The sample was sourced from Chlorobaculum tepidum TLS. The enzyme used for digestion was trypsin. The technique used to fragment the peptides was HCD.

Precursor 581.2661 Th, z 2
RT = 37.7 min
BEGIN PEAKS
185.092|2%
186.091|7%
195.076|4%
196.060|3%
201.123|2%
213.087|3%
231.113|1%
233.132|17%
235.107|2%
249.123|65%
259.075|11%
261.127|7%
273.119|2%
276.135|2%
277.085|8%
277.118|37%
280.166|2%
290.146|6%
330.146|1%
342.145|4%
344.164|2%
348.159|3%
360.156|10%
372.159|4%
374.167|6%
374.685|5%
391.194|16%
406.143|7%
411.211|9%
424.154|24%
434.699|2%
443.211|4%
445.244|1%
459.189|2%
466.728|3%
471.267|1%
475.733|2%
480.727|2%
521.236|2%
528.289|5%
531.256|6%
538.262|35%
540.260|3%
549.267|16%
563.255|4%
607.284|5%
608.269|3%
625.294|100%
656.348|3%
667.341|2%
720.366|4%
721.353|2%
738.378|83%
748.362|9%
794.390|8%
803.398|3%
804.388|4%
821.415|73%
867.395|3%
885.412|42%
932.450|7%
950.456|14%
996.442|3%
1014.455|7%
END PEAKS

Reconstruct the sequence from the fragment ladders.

With m/z 581.2661 and charge 2+, the precursor has a neutral mass of 1160.518 Da.

We read the y series from the C-terminus, starting from water plus a proton (19.018):
y2 290.146: +271.128 = tentatively D + R, order unknown
y3 391.194: +101.048 = T
y4 538.262: +147.068 = F
y5 625.294: +87.032 = S
y6 738.378: +113.084 = L/I
y7 885.412: +147.034 = M(+15.99)
y8 1014.455: +129.043 = E
Between the last y ion and the whole peptide (MH+): 147.07 = F

b ladder (N-terminus first), start = proton (1.007):
b2 277.118: +276.111 = tentatively E + F, order unknown
b3 424.154: +147.036 = M(+15.99)

Result: FEM[Oxidation]LSFT<271.128>, incomplete where a mass is shown. L is written for L/I.

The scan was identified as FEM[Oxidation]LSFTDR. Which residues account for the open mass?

271.128 Da is DR, whose residues add up to 271.128.
Total: 1160.517 Da calculated, 1160.518 Da from the precursor.

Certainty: 99%
Interpreted peaks: 201.12 (internal LS), 233.13 (internal M[Oxidation]L-28), 235.11 (internal SF), 249.12 (a2), 259.08 (internal EM[Oxidation]-18), 261.13 (internal M[Oxidation]L), 273.12 (y2-17), 277.09 (internal EM[Oxidation]), 277.12 (b2), 290.15 (y2), 330.15 (internal M[Oxidation]LS-18), 348.16 (internal M[Oxidation]LS), 360.16 (b3-64), 374.17 (y3-17), 391.19 (y3), 406.14 (b3-18), 411.21 (y7-64^2), 424.15 (b3), 434.70 (y7-17^2), 443.21 (y7^2), 521.24 (y4-17), 538.26 (y4), 549.27 (parent-64^2), 607.28 (y5-18), 608.27 (y5-17), 625.29 (y5), 720.37 (y6-18), 721.35 (y6-17), 738.38 (y6), 821.42 (y7-64), 867.40 (y7-18), 885.41 (y7), 950.46 (y8-64), 996.44 (y8-18), 1014.46 (y8)